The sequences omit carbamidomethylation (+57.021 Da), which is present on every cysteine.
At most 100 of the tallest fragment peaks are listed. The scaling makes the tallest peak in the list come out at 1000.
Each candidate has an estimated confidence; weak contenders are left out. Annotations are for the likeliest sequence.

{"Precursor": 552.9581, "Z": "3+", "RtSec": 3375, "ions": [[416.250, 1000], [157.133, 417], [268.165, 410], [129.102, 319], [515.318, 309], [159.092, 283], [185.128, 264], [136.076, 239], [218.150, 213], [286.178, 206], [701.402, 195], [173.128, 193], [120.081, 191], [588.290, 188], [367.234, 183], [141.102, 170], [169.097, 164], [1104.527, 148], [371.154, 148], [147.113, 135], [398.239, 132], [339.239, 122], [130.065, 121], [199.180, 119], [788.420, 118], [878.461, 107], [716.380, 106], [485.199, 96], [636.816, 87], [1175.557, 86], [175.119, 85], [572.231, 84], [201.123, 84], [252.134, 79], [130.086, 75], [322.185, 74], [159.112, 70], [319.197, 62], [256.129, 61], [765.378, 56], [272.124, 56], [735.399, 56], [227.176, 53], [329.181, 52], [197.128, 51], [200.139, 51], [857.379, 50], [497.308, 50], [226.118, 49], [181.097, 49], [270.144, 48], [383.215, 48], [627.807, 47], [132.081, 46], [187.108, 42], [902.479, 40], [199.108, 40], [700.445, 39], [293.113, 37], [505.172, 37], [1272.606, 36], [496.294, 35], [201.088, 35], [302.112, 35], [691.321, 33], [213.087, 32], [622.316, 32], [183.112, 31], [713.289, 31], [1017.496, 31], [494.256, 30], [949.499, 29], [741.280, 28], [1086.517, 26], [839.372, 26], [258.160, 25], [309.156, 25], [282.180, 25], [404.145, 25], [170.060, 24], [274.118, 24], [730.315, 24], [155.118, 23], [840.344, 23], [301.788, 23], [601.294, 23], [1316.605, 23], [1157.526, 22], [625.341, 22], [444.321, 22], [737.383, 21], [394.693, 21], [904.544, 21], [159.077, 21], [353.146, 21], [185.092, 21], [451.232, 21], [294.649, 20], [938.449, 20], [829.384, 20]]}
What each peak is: y1 +K 147.113, y2 +A 218.150, y3 +T 319.197, y4 +P 416.250, y5 +V 515.318, y5++ 258.160, y6 +W 701.402, y7 +S 788.420, y8 +N 902.479, y9 +D 1017.496, y10 +S 1104.527, y11 +A 1175.557, y11++ 588.290, y12 +P 1272.606, y12++ 636.816, b2 +AL 185.128, b3 +T 286.178, y1-H2O 129.102, y1-NH3 130.086, y2-H2O 200.139, y2-NH3 201.123, y4-H2O 398.239, y5-H2O 497.308, y10-H2O 1086.517, y12-H2O++ 627.807, b3-H2O 268.165, b4-H2O 367.234, b8-H2O 737.383, b10-H2O 938.449, a2 157.133, internal PA-CO 141.102, internal AS 159.077, internal PA 169.097, internal PT-H2O 181.097, internal VP 197.128, internal PT 199.108, internal PTA-H2O 252.134, internal PAS 256.129, internal PTA 270.144, internal SW 274.118, internal PASD 371.154, internal PASDN 485.199, internal PASDNS 572.231, W immonium 159.092
Top candidate: ALTVPASDNSWVPTAK (prob. 0.99)
Molecular formula: C74H117N19O24 | Calculated monoisotopic mass: 1655.8519 Da | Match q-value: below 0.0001 | Species: Sordaria macrospora | Residues the ladder does not order: A1-L2
Likely co-fragmented peptide: GVDVIFDGVGK/2 at m/z 553.30, with b3 272.124, y6 622.316, y7 735.399, y9 949.499

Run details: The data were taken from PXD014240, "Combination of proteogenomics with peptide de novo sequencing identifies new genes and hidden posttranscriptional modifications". The sample comes from Sordaria macrospora. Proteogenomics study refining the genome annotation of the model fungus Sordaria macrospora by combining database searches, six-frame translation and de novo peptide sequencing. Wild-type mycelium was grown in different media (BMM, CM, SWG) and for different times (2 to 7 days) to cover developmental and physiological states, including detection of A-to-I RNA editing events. Recorded for this sample: strain: R19027 (wild type); genotype: wild type; genome: PRJNA391581; material: mycelium; time: 7 days; medium: BMM liquid medium; method: trypsin digestion, pH 8. Cleavage enzyme: trypsin.